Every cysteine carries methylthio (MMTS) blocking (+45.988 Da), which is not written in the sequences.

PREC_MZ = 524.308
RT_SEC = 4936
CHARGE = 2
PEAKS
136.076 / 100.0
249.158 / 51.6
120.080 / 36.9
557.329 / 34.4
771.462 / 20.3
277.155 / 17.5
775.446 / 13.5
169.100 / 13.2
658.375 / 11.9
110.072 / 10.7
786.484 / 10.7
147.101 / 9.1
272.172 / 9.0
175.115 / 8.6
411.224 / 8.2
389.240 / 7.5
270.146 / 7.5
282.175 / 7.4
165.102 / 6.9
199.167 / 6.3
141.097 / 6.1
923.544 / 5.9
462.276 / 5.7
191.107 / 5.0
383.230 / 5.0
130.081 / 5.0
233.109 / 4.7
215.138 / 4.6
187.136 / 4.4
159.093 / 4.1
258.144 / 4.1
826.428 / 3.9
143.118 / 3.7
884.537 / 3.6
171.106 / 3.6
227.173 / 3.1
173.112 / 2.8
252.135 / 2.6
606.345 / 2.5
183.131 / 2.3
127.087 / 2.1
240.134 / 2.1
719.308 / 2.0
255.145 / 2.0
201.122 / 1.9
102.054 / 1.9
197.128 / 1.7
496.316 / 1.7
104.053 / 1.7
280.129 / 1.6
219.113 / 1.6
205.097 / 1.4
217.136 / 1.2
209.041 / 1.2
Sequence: YLLTPALEK
Probability: 0.99
Modifications: none; Elemental formula: C50H82N10O14; Calculated mass: 1046.6012 Da; Explained intensity: 57%; Species: Gallus gallus
Peak assignments:
mz,ion
102.05,imm E
136.08,imm Y
197.13,internal-LT-H2O
215.14,internal-LT
227.17,internal-LL
249.16,a2+
252.14,internal-TPA-H2O
258.14,y2-H2O+
270.15,internal-TPA
277.16,b2+
383.23,internal-LTPA
389.24,y3+
411.22,internal-PALE
557.33,y5+
658.38,y6+
771.46,y7+
884.54,y8+

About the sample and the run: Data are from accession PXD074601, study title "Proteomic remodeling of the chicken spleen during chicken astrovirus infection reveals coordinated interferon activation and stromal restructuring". The sample derives from Gallus gallus. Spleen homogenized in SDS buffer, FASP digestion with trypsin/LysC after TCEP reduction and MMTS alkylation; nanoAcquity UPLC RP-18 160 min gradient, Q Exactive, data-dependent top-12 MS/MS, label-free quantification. Sample conditions: strain: specific-pathogen-free White Leghorn; material: spleen; time: 4 days post-infection. Protease: trypsin. Measurements were performed with Q Exactive as the instrument.